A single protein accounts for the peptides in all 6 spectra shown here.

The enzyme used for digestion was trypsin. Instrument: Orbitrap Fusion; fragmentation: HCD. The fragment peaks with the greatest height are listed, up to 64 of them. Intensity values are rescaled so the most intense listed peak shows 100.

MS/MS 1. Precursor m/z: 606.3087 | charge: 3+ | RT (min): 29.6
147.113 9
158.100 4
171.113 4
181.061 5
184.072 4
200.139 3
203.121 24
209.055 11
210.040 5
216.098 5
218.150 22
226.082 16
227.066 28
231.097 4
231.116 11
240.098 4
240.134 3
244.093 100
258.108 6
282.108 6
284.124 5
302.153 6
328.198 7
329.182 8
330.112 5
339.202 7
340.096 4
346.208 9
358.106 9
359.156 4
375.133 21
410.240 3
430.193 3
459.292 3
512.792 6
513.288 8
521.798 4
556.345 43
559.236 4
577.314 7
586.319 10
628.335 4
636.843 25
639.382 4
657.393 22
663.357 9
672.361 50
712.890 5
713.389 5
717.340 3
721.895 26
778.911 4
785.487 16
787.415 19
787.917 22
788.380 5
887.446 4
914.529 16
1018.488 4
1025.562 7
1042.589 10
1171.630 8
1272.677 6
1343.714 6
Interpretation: DQMVATEQEKTPLQAK (secure, 99%)
What each peak is: 147.113 y1, 171.113 int VA, 200.139 y2-H2O, 203.121 int MV-CO, 216.098 a2, 218.150 y2, 226.082 b2-H2O, 227.066 b2-NH3, 231.097 int TE, 231.116 int MV, 240.098 int EQ-H2O, 244.093 b2, 258.108 int EQ, 302.153 int MVA, 328.198 y3-H2O, 329.182 y3-NH3, 339.202 int PLQ, 346.208 y3, 358.106 b3-NH3, 359.156 int TEQ, 375.133 b3, 410.240 int PLQA, 430.193 int ATEQ, 459.292 y4, 512.792 y9-H2O++, 513.288 y9-NH3++, 521.798 y9++, 556.345 y5, 577.314 y10-H2O++, 586.319 y10++, 628.335 y11-NH3++, 636.843 y11++, 639.382 y6-H2O, 657.393 y6, 663.357 y12-H2O++, 672.361 y12++, 712.890 y13-H2O++, 713.389 y13-NH3++, 721.895 y13++, 785.487 y7, 787.415 y14++, 787.917 y14++ isotope, 914.529 y8, 1025.562 y9-NH3, 1042.589 y9, 1171.630 y10, 1272.677 y11, 1343.714 y12

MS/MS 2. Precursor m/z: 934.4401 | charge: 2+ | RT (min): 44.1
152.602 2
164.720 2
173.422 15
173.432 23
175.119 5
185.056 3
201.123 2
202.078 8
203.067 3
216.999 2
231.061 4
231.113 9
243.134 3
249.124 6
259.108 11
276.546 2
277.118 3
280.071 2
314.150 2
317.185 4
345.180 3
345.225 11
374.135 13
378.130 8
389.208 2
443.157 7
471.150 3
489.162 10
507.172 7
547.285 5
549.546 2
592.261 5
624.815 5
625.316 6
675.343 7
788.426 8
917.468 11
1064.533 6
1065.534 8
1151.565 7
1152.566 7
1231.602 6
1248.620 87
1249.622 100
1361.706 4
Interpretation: EFDDLPSFELQSDAVR (secure, 99%)
What each peak is: 175.119 y1, 185.056 int SD-H2O, 203.067 int SD, 231.061 int DD, 243.134 int EL, 249.124 a2, 259.108 b2-H2O, 277.118 b2, 345.225 y3, 374.135 b3-H2O, 378.130 int FDD, 489.162 b4-H2O, 507.172 b4, 547.285 y5, 624.815 y11++, 625.316 y11++ isotope, 675.343 y6, 788.426 y7, 917.468 y8, 1064.533 y9, 1065.534 y9 isotope, 1151.565 y10, 1152.566 y10 isotope, 1231.602 y11-NH3, 1248.620 y11, 1249.622 y11 isotope, 1361.706 y12

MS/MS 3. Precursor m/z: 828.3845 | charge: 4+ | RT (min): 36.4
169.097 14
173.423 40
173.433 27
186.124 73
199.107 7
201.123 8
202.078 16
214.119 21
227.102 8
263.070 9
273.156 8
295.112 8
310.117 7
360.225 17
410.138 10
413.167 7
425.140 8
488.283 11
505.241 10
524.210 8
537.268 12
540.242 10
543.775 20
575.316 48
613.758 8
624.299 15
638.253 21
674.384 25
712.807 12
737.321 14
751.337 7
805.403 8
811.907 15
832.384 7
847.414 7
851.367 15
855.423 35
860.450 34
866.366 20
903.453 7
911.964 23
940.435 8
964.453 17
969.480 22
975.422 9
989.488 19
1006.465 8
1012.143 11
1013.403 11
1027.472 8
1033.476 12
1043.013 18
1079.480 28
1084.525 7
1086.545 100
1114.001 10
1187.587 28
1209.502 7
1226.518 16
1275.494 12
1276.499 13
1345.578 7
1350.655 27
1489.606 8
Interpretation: NVDGDHVNLDM[+15.9949]FDISGSKYTPEGEVSQGGVK (secure, 99%)
What each peak is: 186.124 a2, 199.107 int TP, 201.123 int IS, 214.119 b2, 227.102 int PE, 263.070 int DM[+15.9949], 273.156 int GSK, 295.112 int M[+15.9949]F, 310.117 int GDH, 360.225 y4, 410.138 int DM[+15.9949]F, 413.167 int PEGE, 425.140 int DGDH, 488.283 y5, 540.242 b10++, 543.775 y11++, 575.316 y6, 613.758 b11++, 638.253 b6, 674.384 y7, 737.321 b7, 811.907 y16++, 851.367 b8, 855.423 y17++, 860.450 y9, 903.453 y18-NH3++, 911.964 y18++, 964.453 b9, 969.480 y19++, 989.488 y10, 1043.013 y20++, 1079.480 b10, 1086.545 y11, 1187.587 y12, 1226.518 b11, 1350.655 y13

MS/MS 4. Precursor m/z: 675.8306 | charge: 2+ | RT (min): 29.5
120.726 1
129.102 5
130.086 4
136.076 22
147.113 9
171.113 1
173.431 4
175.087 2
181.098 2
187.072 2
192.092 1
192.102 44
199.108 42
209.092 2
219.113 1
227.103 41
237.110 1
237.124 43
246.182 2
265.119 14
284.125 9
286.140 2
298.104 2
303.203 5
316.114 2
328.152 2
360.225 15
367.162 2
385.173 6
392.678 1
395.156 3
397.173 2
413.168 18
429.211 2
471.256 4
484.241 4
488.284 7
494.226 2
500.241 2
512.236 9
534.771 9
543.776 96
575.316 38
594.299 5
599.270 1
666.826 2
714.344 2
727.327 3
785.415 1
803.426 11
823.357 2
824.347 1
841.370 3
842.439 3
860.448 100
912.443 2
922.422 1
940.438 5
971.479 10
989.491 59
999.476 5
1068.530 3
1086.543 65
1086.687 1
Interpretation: YTPEGEVSQGGVK (secure, 99%)
What each peak is: 129.102 y1-H2O, 130.086 y1-NH3, 136.076 imm. Y, 147.113 y1, 171.113 int TP-CO, 181.098 int TP-H2O, 187.072 int EG, 199.108 int TP, 209.092 int PE-H2O, 227.103 int PE, 237.124 a2, 246.182 y2, 265.119 b2, 284.125 int PEG, 286.140 int GEV, 298.104 int EGE-H2O, 303.203 y3, 316.114 int EGE, 328.152 int TPE, 360.225 y4, 385.173 int TPEG, 413.168 int PEGE, 471.256 y5-NH3, 488.284 y5, 512.236 int PEGEV, 534.771 y11-H2O++, 543.776 y11++, 575.316 y6, 594.299 y12++, 599.270 int PEGEVS, 666.826 precursor-H2O++, 785.415 y8-H2O, 803.426 y8, 842.439 y9-H2O, 860.448 y9, 971.479 y10-H2O, 989.491 y10, 1068.530 y11-H2O, 1086.543 y11

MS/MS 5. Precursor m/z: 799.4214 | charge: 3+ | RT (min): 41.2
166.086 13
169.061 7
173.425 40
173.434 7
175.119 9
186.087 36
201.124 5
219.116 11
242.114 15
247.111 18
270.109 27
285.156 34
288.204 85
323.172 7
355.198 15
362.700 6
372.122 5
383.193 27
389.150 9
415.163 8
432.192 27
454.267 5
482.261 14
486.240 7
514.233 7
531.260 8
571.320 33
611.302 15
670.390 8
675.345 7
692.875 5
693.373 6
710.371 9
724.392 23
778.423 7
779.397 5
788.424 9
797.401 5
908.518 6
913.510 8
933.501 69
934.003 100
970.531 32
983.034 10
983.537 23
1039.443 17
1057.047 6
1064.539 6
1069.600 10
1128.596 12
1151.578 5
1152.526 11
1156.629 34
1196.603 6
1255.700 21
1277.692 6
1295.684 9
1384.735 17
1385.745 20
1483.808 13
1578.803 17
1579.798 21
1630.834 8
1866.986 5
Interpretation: ANVM[+15.9949]VPGDIVEVSVGDKVPADIR (secure, 99%)
What each peak is: 169.061 b2-NH3, 175.119 y1, 186.087 b2, 219.116 int VM[+15.9949]-CO, 247.111 int VM[+15.9949], 270.109 int PGD, 285.156 b3, 288.204 y2, 383.193 int PGDI, 415.163 b4-NH3, 432.192 b4, 482.261 int PGDIV, 514.233 b5-NH3, 531.260 b5, 571.320 y5, 611.302 int PGDIVE, 670.390 y6, 692.875 y13++, 693.373 y13++ isotope, 913.510 y8, 933.501 y18++, 934.003 y18++ isotope, 970.531 y9, 983.034 y19++, 1069.600 y10, 1156.629 y11, 1255.700 y12, 1384.735 y13, 1385.745 y13 isotope, 1483.808 y14
Another precursor seems to contribute: TTGIVLDSGDGVTHNVPIYEGYALPHAIMR/4 at m/z 799.91, with 724.392 y6, 908.518 y8, 1128.596 y10, 1630.834 y14

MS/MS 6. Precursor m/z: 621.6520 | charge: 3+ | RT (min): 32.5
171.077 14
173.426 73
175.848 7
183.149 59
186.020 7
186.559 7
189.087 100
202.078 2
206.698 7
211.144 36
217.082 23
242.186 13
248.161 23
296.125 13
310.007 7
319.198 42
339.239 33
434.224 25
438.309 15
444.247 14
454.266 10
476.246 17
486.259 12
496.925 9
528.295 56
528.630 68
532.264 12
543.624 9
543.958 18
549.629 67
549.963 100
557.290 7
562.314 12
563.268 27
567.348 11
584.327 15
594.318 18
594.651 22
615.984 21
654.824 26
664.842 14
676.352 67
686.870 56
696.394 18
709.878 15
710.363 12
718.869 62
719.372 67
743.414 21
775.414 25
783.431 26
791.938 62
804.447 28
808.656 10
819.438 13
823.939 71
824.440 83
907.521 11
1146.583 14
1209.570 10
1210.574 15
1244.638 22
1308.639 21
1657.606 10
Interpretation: DTPLKVEEM[+15.9949]KLEDATK (secure, 99%)
What each peak is: 189.087 a2, 217.082 b2, 248.161 y2, 296.125 b3-H2O, 319.198 y3, 339.239 int PLK, 434.224 y4, 438.309 int PLKV, 444.247 y8-CH4SO++, 476.246 y8++, 486.259 int KVEE, 549.629 y14+++, 549.963 y14+++ isotope, 563.268 y5, 567.348 int PLKVE, 615.984 precursor-NH3+++, 654.824 y11++, 676.352 y6, 686.870 y12-CH4SO++, 696.394 int PLKVEE, 710.363 y12-NH3++, 718.869 y12++, 719.372 y12++ isotope, 743.414 y13-CH4SO++, 775.414 y13++, 783.431 b7, 791.938 y14-CH4SO++, 804.447 y7, 823.939 y14++, 824.440 y14++ isotope, 1209.570 y10, 1244.638 y11-CH4SO, 1308.639 y11

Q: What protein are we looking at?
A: Calcium-transporting ATPase (atp2a1l, A0A1S3NFL1, Salmo salar).

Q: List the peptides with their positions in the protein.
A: ANVMVPGDIVEVSVGDKVPADIR (142-164), DQMVATEQEKTPLQAK (237-252), NVDGDHVNLDMFDISGSKYTPEGEVSQGGVK (371-401), YTPEGEVSQGGVK (389-401), DTPLKVEEMKLEDATK (565-580), EFDDLPSFELQSDAVR (654-669).

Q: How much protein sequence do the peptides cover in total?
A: 102 of 993 residues covered (10%).